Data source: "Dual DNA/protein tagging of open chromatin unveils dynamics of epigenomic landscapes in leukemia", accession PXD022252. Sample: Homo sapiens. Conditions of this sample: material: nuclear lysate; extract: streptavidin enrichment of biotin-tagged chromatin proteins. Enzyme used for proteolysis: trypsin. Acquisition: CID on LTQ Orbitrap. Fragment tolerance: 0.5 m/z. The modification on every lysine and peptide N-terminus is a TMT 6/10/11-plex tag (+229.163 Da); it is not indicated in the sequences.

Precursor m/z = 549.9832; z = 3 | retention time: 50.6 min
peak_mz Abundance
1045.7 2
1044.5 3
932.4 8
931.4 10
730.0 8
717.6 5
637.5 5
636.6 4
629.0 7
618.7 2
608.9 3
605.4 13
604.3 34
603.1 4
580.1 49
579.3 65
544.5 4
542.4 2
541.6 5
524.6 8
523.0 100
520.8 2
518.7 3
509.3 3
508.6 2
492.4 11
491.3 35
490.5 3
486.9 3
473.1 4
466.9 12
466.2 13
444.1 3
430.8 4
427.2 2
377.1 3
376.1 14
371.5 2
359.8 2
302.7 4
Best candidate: FPQEEAIIDK
Certainty: 0.99
Close rivals: none in contention
Chemical formula: C70[13C]8H124N14[15N]2O22
Precursor error: -0.5 ppm
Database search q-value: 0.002
Protein: All-trans-retinol 13,14-reductase (RETSAT, Q6NUM9)
Order taken from the database: F1-E5
Identified fragments:
m/z 302.7: y3(2+)
m/z 376.1: y1
m/z 430.8: b5(2+)
m/z 466.2: b6(2+)
m/z 491.3: y2
m/z 492.4: y2 isotope
m/z 523.0: b7(2+)
m/z 579.3: b8(2+)
m/z 604.3: y3
m/z 605.4: y3 isotope
m/z 717.6: y4
m/z 931.4: b6
m/z 1044.5: b7